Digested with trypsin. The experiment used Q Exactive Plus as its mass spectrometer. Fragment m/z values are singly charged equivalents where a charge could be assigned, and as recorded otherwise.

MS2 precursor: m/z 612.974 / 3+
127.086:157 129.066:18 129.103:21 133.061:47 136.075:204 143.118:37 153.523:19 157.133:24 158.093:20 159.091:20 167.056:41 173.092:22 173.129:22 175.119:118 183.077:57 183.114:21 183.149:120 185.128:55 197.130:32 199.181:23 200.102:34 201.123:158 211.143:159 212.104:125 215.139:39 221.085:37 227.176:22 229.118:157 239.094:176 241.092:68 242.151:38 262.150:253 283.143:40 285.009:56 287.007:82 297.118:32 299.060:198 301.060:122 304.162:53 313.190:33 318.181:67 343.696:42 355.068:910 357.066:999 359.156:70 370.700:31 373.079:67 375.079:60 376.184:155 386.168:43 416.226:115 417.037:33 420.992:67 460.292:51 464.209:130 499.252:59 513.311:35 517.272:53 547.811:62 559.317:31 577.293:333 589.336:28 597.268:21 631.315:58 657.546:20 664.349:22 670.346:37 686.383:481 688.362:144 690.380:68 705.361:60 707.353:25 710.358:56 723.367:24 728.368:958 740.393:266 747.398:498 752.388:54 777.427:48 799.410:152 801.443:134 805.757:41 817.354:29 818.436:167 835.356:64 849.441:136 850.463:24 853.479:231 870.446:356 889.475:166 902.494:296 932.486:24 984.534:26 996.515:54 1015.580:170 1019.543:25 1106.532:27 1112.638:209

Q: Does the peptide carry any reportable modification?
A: No reportable modification.

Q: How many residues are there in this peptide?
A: Residues: 18.

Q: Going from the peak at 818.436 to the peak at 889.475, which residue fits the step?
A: The observed gap, 71.039, agrees with the residue mass of alanine (A), 71.037.

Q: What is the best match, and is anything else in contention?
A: {"EANATQYGLAAGLLSDSR": 0.99}

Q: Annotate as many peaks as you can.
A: imm. Y 136.075; y1-NH3 158.093; a2 173.092; y1 175.119; b2-H2O 183.077; y2 262.150; b3-H2O 297.118; b4 386.168; y4 464.209; y5 577.293; b6-H2O 597.268; y6 690.380; y7 747.398; b8-H2O 817.354; y8 818.436; b8 835.356; y9 889.475; y10-H2O 984.534